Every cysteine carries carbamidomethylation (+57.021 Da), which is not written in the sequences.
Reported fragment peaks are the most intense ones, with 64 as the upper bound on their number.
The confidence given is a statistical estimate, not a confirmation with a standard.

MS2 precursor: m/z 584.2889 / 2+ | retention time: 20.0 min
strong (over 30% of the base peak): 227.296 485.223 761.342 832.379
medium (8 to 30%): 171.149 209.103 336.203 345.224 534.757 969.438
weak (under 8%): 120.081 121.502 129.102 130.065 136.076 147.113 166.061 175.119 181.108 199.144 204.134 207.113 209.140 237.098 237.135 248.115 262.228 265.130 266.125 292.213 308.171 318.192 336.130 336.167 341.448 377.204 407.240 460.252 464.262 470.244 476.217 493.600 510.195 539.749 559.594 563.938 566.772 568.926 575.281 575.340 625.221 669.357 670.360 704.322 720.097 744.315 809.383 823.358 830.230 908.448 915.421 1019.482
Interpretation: VVHAGEDDLGR (0.99)
Modified residues: none | Molecular formula: C48H78N16O18 | Monoisotopic mass: 1166.5680 Da | Mass error: -4.1 ppm | Matched intensity: 78% | Bond coverage: 9 of 10 | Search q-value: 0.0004 | Species: Homo sapiens | Observed mass: 1166.563 Da | Termini: one end was not made by the enzyme | Order not shown by the fragments: L9-G10
Fragment ions:
171.149 a2
175.119 y1
181.108 internal-HA-CO
199.144 b2
209.103 internal-HA
209.140 internal-VH-CO
237.135 internal-VH
266.125 internal-HAG
308.171 internal-VHA
318.192 b3-H2O
336.203 b3
345.224 y3
407.240 b4
460.252 y4
464.262 b5
476.217 y9-H2O(2+)
485.223 y9(2+)
534.757 y10(2+)
575.281 y5
704.322 y6
744.315 y7-NH3
761.342 y7
823.358 b8
832.379 y8
969.438 y9

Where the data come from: The sample material stems from Homo sapiens. Digestion protease: trypsin. Acquisition: HCD on Orbitrap Exploris 480.